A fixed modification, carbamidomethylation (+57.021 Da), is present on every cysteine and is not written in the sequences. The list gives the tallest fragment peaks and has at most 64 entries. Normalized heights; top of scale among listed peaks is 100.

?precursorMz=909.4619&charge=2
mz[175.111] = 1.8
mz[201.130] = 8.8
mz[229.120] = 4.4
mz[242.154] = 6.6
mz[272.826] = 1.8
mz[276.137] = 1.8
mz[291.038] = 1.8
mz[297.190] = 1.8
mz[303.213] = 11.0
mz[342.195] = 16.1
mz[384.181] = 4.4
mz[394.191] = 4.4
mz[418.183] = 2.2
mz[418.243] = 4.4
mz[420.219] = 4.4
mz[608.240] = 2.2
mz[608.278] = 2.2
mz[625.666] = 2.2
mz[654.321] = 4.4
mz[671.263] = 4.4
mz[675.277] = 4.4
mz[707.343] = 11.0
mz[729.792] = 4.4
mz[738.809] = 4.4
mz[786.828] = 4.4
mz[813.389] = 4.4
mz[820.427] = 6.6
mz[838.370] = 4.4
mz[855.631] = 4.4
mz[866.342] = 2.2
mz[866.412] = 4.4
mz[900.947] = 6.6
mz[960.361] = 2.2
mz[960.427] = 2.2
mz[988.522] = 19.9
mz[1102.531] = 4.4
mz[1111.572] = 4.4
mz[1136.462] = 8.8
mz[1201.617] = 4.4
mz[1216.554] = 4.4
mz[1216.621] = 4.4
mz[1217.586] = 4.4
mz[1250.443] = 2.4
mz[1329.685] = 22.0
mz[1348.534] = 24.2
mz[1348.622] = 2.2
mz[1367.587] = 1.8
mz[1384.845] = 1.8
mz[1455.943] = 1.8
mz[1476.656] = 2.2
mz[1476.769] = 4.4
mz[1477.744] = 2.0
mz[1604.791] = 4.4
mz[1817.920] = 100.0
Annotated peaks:
- 303.213: y2
- 418.243: y3
- 707.343: y6
- 820.427: y7
- 988.522: y9
- 1102.531: y10
- 1216.621: y11
- 1329.685: y12
- 1476.769: y13
- 1604.791: y14
- 1111.572: b10
- 813.389: b7-NH3
- 900.947: precursor-NH3 2+
- 1817.920: precursor
Best hit: VNQFLNNPALSSDDRK
Posterior probability: 0.99
Modified residues: none | Formula: C77H124N24O27 | Matched intensity: 54% | Backbone bonds with an ion: 10 of 15 | Neutral mass: 1816.909 Da | Stretches of unproven order: V1-N2, P8-A9, S11-D13, R15-K16

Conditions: Experimental condition: organism: Schwanniomyces etchellsii; strain: CECT 11406; material: yeast cells. Digest: trypsin. Instrument: TripleTOF 6600+.